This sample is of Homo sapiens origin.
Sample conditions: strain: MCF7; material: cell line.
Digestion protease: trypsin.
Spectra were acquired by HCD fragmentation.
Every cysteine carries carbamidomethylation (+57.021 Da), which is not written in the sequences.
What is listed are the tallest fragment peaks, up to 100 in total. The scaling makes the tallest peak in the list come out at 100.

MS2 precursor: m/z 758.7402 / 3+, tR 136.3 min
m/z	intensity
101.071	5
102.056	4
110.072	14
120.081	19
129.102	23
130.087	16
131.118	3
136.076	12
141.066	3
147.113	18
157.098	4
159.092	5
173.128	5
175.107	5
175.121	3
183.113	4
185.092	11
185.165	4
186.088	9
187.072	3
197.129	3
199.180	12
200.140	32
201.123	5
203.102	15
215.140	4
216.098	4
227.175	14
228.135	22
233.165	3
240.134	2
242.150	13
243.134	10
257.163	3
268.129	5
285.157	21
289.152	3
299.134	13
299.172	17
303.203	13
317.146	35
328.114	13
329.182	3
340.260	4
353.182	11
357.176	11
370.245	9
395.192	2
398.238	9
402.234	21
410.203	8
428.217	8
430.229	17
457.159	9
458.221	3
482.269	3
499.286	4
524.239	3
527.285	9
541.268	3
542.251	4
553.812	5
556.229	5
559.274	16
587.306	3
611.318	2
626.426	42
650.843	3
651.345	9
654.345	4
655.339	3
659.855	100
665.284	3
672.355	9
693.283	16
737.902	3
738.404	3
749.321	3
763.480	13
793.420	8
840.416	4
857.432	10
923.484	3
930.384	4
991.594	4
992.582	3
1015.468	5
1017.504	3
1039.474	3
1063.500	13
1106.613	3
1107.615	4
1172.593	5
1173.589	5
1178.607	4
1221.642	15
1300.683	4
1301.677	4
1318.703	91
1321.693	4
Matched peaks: 147.11 (y1), 303.20 (y3), 626.43 (y6), 763.48 (y7), 991.59 (y9), 1106.61 (y10), 553.81 (y10(2+)), 1221.64 (y11), 611.32 (y11(2+)), 1318.70 (y12), 659.86 (y12(2+)), 737.90 (y14(2+)), 203.10 (b2), 317.15 (b3), 430.23 (b4), 559.27 (b5), 672.36 (b6), 857.43 (b8), 129.10 (y1-H2O), 130.09 (y1-NH3), 1300.68 (y12-H2O), 1301.68 (y12-NH3), 650.84 (y12-H2O(2+)), 651.35 (y12-NH3(2+)), 793.42 (y15-NH3(2+)), 185.09 (b2-H2O), 299.13 (b3-H2O), 541.27 (b5-H2O), 542.25 (b5-NH3), 654.35 (b6-H2O), 655.34 (b6-NH3), 840.42 (b8-NH3), 175.11 (a2), 289.15 (a3), 402.23 (a4), 157.10 (internal GV), 186.09 (internal QG), 197.13 (internal VP), 199.18 (internal LL-CO), 200.14 (internal NI-CO), 215.14 (internal IE-CO), 216.10 (internal TN), 227.18 (internal LL), 228.14 (internal NI), 242.15 (internal LQ), 243.13 (internal IE), 285.16 (internal QGV), 299.17 (internal LQG), 328.11 (internal PN(deam)D), 329.18 (internal TNI), 357.18 (internal NIE), 398.24 (internal LQGV), 428.22 (internal ELQG), 457.16 (internal PN(deam)DE), 458.22 (internal TNIE), 556.23 (internal PN(deam)DEV), 693.28 (internal PN(deam)DEVH), 101.07 (immonium Q), 102.06 (immonium E), 110.07 (immonium H), 738.40 (y14(2+) isotope), 1107.62 (y10 isotope)
Top hit: TTNIELQGVPN(deam)DEVHPLLGVK (confidence 99%)
Precursor mass error: +3.7 ppm | Explained intensity: 81% | Source protein: Retinoblastoma-binding protein 5 (RBBP5, Q15291) | Protein's organism: Homo sapiens | Observed mass: 2273.199 Da | Order not shown by the fragments: E13-V14, P16-L18, G19-V20